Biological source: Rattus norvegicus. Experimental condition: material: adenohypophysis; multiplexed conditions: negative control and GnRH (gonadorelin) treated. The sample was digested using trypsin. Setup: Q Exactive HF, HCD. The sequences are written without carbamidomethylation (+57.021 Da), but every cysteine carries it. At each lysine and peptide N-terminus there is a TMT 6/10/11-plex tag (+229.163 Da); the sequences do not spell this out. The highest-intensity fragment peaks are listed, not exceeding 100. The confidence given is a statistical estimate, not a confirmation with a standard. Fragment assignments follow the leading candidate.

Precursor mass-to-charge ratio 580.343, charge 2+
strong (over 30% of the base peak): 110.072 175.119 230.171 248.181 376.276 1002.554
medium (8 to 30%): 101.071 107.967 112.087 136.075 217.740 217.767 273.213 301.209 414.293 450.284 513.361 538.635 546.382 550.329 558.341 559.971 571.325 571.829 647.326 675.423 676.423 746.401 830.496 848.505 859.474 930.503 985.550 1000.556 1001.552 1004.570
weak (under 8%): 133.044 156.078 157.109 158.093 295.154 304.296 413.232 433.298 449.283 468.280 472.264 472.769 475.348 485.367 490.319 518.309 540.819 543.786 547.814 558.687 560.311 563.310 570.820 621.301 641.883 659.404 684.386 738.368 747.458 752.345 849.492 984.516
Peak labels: Imm-H (110.072), Imm-R-17 (112.087), Imm-Y (136.075), y1-18 (157.109), y1-17 (158.093), y1 (175.119), cleaved tag (230.171), a1 (273.213), y2-17 (295.154), b1 (301.209), y3 (413.232), b2 (414.293), a3 (485.367), b3 (513.361), prec-17^2 (571.829), y5 (647.326), b4 (676.423), y6 (746.401), b5 (747.458), b6-18 (830.496), b6 (848.505), y7 (859.474), b7 (985.550)
Peptide call: AIVYATHR
Match confidence: near certain
PTMs: only the fixed ones | Elemental formula: C50[13C]4H87N14[15N]O13 | Calculated mass: 1158.6712 Da | Share of listed intensity explained: 47% | Species: Rattus norvegicus | Precursor neutral mass: 1158.671 Da | Stretches of unproven order: none